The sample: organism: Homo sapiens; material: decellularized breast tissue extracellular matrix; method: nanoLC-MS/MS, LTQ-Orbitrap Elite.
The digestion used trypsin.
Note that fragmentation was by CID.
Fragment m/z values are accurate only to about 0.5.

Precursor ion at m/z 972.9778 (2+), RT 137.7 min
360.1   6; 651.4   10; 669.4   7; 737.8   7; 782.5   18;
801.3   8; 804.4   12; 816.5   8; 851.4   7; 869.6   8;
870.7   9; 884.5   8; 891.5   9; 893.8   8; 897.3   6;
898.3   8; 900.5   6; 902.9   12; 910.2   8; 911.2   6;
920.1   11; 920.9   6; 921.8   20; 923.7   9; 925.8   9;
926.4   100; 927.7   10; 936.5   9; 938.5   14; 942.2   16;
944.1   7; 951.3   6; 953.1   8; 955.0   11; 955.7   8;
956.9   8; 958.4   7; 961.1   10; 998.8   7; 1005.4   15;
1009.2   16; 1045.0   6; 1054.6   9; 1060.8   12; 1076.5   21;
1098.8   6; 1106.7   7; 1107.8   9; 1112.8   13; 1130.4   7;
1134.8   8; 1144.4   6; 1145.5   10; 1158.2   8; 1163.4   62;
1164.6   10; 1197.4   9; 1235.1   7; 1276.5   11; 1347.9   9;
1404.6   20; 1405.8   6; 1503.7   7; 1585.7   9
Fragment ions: 360.1: y3, 804.4: y7, 891.5: y8, 1005.4: y9, 1076.5: y10, 1163.4: y11, 1276.5: y12, 1404.6: y14, 1503.7: y15, 816.5: y16(2+), 669.4: b7, 782.5: b8, 1585.7: b16, 1145.5: y11-H2O, 851.4: b9-H2O, 1164.6: y11 M+1
Ranking:
1. EIAQVGAISANSDESIGQR: 99%
Modified residues: none
Elemental formula: C79H133N25O32
Precursor error: -7.1 ppm
Share of listed intensity explained: 31%
Cleavages seen: 10 of 18
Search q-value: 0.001